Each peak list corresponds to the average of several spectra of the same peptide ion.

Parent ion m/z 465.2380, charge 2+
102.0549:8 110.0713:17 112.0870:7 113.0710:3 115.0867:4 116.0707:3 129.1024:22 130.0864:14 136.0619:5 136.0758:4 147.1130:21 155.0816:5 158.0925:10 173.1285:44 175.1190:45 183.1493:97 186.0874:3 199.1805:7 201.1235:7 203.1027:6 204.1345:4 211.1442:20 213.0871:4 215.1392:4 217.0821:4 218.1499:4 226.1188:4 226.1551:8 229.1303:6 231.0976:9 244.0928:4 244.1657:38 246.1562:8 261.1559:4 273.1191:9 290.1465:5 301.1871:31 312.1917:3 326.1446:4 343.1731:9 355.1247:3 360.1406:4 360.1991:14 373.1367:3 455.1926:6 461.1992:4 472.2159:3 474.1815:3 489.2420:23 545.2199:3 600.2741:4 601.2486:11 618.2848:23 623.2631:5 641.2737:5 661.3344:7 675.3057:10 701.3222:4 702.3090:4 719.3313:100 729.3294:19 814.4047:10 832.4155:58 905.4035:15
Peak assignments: {"175.1190": "y_1", "246.1562": "y_2", "360.1991": "y_3", "489.2420": "y_4", "618.2848": "y_5", "719.3313": "y_6", "832.4155": "y_7", "211.1442": "b_2", "312.1917": "b_3", "158.0925": "y_1-NH3", "229.1303": "y_2-NH3", "343.1731": "y_3-NH3", "472.2159": "y_4-NH3", "600.2741": "y_5-H2O", "701.3222": "y_6-H2O", "702.3090": "y_6-NH3", "814.4047": "y_7-H2O", "183.1493": "a_2", "186.0874": "internal NA", "203.1027": "internal TE-CO", "213.0871": "internal TE-H2O", "215.1392": "internal LT", "231.0976": "internal TE", "244.0928": "internal EN", "355.1247": "internal EEN-H2O", "360.1406": "internal TEE", "373.1367": "internal EEN", "474.1815": "internal TEEN", "102.0549": "imm E", "112.0870": "imm R-NH3"}
Assignment: PLTEENAR
Confidence in the match: almost certain
Calculated monoisotopic mass: 928.4614 Da | From protein: 7-methyl-GTP pyrophosphatase (yceF, P0A729) | Position in protein: 82-89 | Taxon: Escherichia coli | Order taken from the database: none

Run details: Biological source: Escherichia coli. Which fragmentation method? HCD.